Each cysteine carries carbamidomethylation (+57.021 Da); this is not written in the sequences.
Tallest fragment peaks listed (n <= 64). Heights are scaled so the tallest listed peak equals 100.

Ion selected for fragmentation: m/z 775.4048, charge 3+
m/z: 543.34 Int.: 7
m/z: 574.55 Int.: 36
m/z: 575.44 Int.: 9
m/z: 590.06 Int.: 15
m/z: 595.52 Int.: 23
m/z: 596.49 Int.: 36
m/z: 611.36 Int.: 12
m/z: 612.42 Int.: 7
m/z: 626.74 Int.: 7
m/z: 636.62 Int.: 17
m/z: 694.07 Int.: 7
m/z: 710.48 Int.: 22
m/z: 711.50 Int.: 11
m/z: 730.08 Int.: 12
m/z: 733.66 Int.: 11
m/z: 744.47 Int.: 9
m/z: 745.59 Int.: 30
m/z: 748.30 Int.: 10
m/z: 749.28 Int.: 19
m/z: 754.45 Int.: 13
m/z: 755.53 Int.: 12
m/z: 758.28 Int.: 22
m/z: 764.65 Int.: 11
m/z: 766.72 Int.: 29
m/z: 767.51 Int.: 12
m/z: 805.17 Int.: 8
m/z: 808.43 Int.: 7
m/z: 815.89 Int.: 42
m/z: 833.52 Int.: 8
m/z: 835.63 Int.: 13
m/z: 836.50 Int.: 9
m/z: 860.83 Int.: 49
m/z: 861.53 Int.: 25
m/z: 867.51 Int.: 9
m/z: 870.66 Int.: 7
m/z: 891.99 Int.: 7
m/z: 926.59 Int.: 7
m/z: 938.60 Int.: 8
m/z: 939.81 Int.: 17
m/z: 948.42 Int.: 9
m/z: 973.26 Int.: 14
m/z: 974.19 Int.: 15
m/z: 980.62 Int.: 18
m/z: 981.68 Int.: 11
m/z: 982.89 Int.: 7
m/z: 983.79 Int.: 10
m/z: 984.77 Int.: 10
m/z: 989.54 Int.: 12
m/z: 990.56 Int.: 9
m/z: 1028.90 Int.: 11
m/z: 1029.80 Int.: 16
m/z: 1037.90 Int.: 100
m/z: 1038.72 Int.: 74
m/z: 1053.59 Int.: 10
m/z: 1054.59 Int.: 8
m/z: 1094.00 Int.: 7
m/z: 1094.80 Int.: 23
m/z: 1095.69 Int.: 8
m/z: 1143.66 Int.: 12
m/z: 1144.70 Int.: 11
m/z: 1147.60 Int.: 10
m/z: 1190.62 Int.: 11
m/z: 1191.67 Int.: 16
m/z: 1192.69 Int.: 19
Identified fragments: y5 = 611.36 | y6 +V = 710.48 | y9 +GNV = 980.62 | y10 +Y = 1143.66 | y11++ +K = 636.62 | y12++ +D = 694.07 | y15++ +VLA = 835.63 | y17++ +FQ = 973.26 | y18++ +E = 1037.90 | y19++ +I = 1094.00 | b6 = 754.45 | b7 +L = 867.51 | b8 +A = 938.60 | b9 +D = 1053.59 | y6 isotope = 711.50 | y9 isotope = 981.68 | b9 isotope = 1054.59 | y10 isotope = 1144.70
Putative IDs: {"HIEFQVLADKYGNVVHLGER": "99%"}
Monoisotopic mass: 2323.2073 Da
Error: -6.3 ppm
Cleavages seen: 12 of 19
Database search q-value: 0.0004
Source protein: Biotin carboxylase (CHLRE_08g359350v5, A0A2K3DGE7)
Organism: Chlamydomonas reinhardtii
Measured neutral mass: 2323.193 Da
Stretches of unproven order: F4-Q5, G12-V14, H16-R20

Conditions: Biological source: Chlamydomonas reinhardtii. Sample details: run type: fraction series; strain: UTEX 2337 (cell wall-less); material: whole cells; extract: nuclear extract (CelLytic PN kit); method: size exclusion fractionation (BioSep-SEC-s4000), Orbitrap Fusion; fraction: 34. The peptides come from proteins digested with trypsin. MS2 resolution: low (0.5 m/z tolerance).